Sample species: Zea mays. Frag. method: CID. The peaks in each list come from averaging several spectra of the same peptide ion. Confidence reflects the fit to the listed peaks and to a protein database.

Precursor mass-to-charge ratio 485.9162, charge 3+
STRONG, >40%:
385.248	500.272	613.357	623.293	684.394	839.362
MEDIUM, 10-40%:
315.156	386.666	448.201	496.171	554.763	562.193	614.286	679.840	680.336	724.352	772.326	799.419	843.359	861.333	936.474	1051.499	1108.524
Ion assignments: {"385.248": "y3+", "500.272": "y4+", "613.357": "y5+", "684.394": "y6+", "799.419": "y7+", "936.474": "y8+", "1051.499": "y9+", "1108.524": "y10+", "554.763": "y10++", "623.293": "y11++", "679.840": "y12++", "772.326": "b7+", "386.666": "b7++", "843.359": "b8+", "614.286": "y11-H2O++", "680.336": "y12++ 13C"}
Leading candidate: PIHGDHDAIDLPR - very strong, 99%
PTMs: none | Matched intensity: 78% | Bond coverage: 10 of 12